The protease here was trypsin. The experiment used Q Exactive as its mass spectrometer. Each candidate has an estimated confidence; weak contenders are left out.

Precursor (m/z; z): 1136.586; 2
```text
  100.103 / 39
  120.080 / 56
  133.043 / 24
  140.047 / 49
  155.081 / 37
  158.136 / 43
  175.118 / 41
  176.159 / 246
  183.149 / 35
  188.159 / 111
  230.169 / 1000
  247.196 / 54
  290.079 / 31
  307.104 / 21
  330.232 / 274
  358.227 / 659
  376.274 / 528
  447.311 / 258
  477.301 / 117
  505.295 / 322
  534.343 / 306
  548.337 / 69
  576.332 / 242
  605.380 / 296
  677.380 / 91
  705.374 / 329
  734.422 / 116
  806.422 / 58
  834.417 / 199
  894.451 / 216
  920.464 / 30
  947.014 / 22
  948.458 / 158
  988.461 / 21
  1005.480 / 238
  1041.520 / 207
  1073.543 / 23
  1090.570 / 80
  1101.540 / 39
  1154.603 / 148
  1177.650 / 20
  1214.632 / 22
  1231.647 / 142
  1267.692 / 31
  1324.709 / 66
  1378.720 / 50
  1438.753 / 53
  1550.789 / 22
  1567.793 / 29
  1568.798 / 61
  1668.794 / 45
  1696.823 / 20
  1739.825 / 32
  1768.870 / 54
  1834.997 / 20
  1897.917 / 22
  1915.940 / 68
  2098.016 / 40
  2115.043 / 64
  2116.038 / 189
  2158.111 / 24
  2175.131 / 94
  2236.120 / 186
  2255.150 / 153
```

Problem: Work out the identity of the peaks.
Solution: 376.274 -> y(1), 447.311 -> y(2), 534.343 -> y(3), 605.380 -> y(4), 734.422 -> y(5), 894.451 -> y(6), 1041.520 -> y(7), 1154.603 -> y(8), 1267.692 -> y(9), 1324.709 -> y(10), 1438.753 -> y(11), 1567.793 -> y(12), 1696.823 -> y(13), 358.227 -> b(1), 505.295 -> b(2), 576.332 -> b(3), 705.374 -> b(4), 834.417 -> b(5), 948.458 -> b(6), 1005.480 -> b(7), 1231.647 -> b(9), 1378.720 -> b(10), 1897.917 -> y(15)-NH3, 988.461 -> b(7)-NH3, 1101.540 -> b(8)-NH3, 1214.632 -> b(9)-NH3, 330.232 -> a(1), 477.301 -> a(2), 548.337 -> a(3), 677.380 -> a(4), 806.422 -> a(5), 920.464 -> a(6), 290.079 -> C[+57.0215]E internal, 120.080 -> imm(F), 133.043 -> imm(C(cam)), 230.169 -> cleaved tag

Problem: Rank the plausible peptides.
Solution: [+229.1629]-QFAEENGLLFC[+57.0215]EASAK[+229.1629]
Confidence: 0.99

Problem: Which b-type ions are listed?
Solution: b1, b2, b3, b4, b5, b6, b7, b9 and b10.